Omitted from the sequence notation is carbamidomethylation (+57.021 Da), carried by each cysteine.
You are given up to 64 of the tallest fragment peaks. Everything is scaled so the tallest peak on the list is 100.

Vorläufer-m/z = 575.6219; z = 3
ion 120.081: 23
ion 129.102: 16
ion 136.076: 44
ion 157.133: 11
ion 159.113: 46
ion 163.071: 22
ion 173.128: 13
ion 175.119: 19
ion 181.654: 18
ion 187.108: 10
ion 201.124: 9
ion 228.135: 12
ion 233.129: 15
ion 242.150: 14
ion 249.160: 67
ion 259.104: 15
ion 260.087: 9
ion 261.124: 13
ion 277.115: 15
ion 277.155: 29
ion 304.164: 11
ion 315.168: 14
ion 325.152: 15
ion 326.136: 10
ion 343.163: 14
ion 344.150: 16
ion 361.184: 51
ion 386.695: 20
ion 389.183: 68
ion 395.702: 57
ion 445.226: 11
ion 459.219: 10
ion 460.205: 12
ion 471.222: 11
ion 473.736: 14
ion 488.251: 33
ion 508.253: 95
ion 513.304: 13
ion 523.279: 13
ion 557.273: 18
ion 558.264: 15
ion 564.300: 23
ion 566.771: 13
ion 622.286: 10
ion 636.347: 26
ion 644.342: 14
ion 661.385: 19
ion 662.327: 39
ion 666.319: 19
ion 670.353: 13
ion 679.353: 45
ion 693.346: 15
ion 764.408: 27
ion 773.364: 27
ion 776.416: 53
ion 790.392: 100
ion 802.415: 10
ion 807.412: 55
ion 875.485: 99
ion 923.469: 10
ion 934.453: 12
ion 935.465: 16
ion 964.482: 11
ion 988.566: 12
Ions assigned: {"y6+": 564.30, "y7+ +E": 693.35, "y8+ +P": 790.39, "y8++": 395.70, "y10+ +GS": 934.45, "b5+": 513.30, "b6+ +M": 644.34, "b9+ +FGS": 935.47, "y1-H2O+": 129.10, "y2-NH3+": 187.11, "y8-NH3+": 773.36, "y8-H2O++": 386.70, "y10-NH3++": 459.22, "b10-NH3++": 508.25, "internal FGSP": 389.18, "imm F": 120.08}
Peptide matches:
1. DKIGVMFGSPETTTGGK, probability 90%
Modifications: none | Formula: C74H121N19O26S | Calculated mass: 1723.8451 Da | Mass error: -0.7 ppm | Matched intensity: 32% | Bond coverage: 6 of 16 | Protein match: Protein RecA (recA, P9WHJ3) | Residues: 198-214 | Protein's organism: Mycobacterium tuberculosis | Measured neutral mass: 1723.844 Da
Looks chimeric with: YLVDVQSVTK, charge 2, m/z 576.32; its peaks: b2+ 277.16, y6+ 661.39, y7+ 776.42, y8+ 875.49, y9+ 988.57

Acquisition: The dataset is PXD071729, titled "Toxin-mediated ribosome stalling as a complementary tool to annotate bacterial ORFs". The sample is from Mycobacterium tuberculosis H37Rv. Proteins were digested with trypsin. The spectra were recorded on Orbitrap Eclipse.